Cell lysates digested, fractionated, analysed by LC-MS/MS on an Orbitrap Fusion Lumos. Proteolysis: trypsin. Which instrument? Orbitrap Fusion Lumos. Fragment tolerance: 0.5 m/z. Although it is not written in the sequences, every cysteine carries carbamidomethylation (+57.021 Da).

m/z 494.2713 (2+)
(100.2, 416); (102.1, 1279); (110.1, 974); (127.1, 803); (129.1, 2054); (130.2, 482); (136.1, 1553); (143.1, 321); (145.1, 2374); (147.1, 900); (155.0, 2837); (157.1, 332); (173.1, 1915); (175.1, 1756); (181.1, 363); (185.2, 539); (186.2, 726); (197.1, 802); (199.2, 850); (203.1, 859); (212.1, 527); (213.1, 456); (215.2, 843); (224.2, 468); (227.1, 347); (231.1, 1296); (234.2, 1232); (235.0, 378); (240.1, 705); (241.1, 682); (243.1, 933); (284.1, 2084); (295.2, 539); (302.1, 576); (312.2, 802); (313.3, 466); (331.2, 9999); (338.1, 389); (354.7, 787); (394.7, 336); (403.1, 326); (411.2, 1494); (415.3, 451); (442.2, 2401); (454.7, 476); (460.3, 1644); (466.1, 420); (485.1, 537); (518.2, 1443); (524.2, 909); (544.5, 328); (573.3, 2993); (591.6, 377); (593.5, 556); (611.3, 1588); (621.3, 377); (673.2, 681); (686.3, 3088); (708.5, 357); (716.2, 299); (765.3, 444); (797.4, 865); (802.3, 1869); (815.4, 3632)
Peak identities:
  129.1 y1-H2O
  145.1 a2
  147.1 y1
  155.0 b2-H2O
  173.1 b2
  234.2 y2
  284.1 b3-H2O
  302.1 b3
  331.2 y3
  415.3 b4
  442.2 y4-H2O
  460.3 y4
  573.3 y5
  686.3 y6
  797.4 y7-H2O
  815.4 y7
Possible sequences:
#1 ATEIIEPSK - confident, 99%
Mods: none | Calculated mass: 986.5284 Da | Matched intensity: 53% | Bond coverage: 7 of 8 | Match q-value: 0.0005 | Measured neutral mass: 986.528 Da | Order taken from the database: A1-T2